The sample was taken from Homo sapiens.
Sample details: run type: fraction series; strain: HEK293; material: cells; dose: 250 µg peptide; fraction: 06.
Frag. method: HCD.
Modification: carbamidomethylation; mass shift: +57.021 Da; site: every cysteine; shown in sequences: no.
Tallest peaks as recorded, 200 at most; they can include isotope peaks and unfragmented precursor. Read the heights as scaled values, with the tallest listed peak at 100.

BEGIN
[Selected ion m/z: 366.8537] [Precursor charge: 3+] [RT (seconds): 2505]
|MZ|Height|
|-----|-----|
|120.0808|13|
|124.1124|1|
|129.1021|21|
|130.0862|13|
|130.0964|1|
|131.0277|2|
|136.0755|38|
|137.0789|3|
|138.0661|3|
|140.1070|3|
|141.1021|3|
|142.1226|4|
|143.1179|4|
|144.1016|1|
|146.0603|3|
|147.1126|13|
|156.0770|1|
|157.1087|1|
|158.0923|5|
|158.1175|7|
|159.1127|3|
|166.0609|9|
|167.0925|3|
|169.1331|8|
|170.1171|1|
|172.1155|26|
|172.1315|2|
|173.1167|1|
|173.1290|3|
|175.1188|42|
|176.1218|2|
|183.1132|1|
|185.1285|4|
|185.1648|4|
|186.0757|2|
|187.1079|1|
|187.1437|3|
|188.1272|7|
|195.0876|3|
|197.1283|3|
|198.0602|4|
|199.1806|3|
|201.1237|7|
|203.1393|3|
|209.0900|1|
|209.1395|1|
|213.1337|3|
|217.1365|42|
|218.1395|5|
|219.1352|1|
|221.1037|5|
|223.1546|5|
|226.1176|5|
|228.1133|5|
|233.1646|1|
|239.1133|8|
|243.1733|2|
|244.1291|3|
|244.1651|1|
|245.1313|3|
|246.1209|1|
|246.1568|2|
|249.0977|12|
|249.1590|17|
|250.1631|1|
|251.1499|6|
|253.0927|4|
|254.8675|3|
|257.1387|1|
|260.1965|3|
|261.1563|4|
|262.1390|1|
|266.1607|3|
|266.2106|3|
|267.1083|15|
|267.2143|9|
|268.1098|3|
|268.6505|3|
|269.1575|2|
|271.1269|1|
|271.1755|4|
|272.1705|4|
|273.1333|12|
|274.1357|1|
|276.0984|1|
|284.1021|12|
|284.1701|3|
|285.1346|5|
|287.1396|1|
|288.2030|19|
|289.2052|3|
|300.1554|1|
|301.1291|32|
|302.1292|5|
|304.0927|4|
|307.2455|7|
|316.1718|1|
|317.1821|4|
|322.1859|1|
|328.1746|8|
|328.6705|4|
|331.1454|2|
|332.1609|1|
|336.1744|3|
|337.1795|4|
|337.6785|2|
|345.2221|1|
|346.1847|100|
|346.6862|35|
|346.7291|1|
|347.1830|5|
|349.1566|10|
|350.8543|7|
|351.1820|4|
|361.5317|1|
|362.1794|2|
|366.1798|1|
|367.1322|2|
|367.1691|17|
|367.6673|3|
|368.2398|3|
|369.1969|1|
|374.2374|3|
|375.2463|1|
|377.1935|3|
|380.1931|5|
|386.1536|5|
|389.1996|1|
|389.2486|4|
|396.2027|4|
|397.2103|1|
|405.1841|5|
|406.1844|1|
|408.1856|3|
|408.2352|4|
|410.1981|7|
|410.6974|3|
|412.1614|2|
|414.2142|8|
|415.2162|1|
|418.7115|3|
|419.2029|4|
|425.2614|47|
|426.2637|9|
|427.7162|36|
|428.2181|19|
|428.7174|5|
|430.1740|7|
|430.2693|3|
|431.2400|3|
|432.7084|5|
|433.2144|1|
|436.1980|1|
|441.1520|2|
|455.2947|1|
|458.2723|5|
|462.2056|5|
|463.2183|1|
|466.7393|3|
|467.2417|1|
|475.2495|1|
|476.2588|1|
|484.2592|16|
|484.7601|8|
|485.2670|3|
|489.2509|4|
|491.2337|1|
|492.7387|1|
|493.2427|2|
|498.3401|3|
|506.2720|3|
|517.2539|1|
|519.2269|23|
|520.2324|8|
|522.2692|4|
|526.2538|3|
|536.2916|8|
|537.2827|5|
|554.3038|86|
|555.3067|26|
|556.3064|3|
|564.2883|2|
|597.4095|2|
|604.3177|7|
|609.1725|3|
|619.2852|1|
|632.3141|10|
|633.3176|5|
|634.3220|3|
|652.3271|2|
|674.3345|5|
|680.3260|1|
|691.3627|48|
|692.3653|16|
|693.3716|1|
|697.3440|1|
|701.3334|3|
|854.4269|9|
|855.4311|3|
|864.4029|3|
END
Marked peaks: 175.12 -> y1 +R, 288.20 -> y2 +L, 425.26 -> y3 +H, 213.13 -> y3^2, 554.30 -> y4 +E, 691.36 -> y5 +H, 346.18 -> y5^2, 854.43 -> y6 +Y, 427.72 -> y6^2, 484.26 -> y7^2 +L, 273.13 -> b4^2, 157.11 -> y1-H2O, 158.09 -> y1-NH3, 271.18 -> y2-NH3, 408.24 -> y3-NH3, 536.29 -> y4-H2O, 537.28 -> y4-NH3, 268.65 -> y4-H2O^2, 674.33 -> y5-NH3, 337.18 -> y5-H2O^2, 418.71 -> y6-H2O^2, 419.20 -> y6-NH3^2, 475.25 -> y7-H2O^2, 217.14 -> a2, 223.15 -> int HL-CO, 239.11 -> int HE-CO, 249.10 -> int HE-H2O, 251.15 -> int HL, 267.11 -> int HE, 301.13 -> int YH, 362.18 -> int EHL-H2O, 380.19 -> int EHL, 412.16 -> int YHE-H2O, 414.21 -> int LYH, 430.17 -> int YHE, 517.25 -> int HEHL, 136.08 -> imm Y, 137.08 -> imm Y 13C, 176.12 -> y1 13C, 218.14 -> a2 13C, 268.11 -> int HE 13C, 289.21 -> y2 13C, 302.13 -> int YH 13C, 337.68 -> y5-H2O^2 13C, 346.69 -> y5^2 13C, 415.22 -> int LYH 13C, 426.26 -> y3 13C, 428.22 -> y6^2 13C, 428.72 -> y6^2 13C2, 484.76 -> y7^2 13C, 555.31 -> y4 13C, 556.31 -> y4 13C2, 692.37 -> y5 13C, 693.37 -> y5 13C2, 855.43 -> y6 13C
Ranked matches:
1. MLYHEHLR (99%)
Mass error: -4.3 ppm
Share of listed intensity explained: 58%
Cleavages seen: 7 of 7
Protein: Nuclear pore complex protein Nup205 (NUP205, Q92621)
Observed mass: 1097.539 Da